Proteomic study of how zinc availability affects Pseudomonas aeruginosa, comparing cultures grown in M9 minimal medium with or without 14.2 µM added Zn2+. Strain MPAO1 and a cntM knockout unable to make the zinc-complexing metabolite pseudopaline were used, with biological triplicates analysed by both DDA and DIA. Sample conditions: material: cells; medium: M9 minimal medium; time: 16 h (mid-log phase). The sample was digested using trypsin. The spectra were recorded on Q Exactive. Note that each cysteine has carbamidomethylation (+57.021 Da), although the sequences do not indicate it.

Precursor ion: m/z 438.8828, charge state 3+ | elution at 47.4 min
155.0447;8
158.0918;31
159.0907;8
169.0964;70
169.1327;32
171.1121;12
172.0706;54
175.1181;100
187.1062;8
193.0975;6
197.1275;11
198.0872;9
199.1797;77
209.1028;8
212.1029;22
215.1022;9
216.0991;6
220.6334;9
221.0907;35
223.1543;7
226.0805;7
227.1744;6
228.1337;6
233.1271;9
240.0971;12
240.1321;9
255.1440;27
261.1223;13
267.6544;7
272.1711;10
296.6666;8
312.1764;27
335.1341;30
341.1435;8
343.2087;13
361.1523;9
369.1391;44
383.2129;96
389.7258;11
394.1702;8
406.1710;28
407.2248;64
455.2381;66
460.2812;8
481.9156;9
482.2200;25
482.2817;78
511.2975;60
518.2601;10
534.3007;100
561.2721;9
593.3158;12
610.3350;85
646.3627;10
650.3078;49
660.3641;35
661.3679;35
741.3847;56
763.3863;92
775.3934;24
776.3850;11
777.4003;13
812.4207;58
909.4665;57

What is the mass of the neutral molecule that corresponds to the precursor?
Neutral mass: 1313.627 Da; formula: (m/z − 1.00728) × 3.

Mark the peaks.
mz,ion
175.1181,y1 +R
312.1764,y2 +H
383.2129,y3 +A
482.2817,y4 +V
610.3350,y5 +Q
741.3847,y6 +M
812.4207,y7 +A
909.4665,y8 +P
455.2381,y8++
221.0907,b2 +YG
335.1341,b3 +N
406.1710,b4 +A
158.0918,y1-NH3
593.3158,y5-NH3
193.0975,a2
169.0964,int. AP
171.1121,int. VA
172.0706,int. GN
209.1028,int. AH
228.1337,int. QV
240.1321,int. APA

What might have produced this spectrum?
1. YGNAPAMQVAHR (very strong)

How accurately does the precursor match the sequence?
Theoretical m/z = 438.8839, thus error = -2.5 ppm.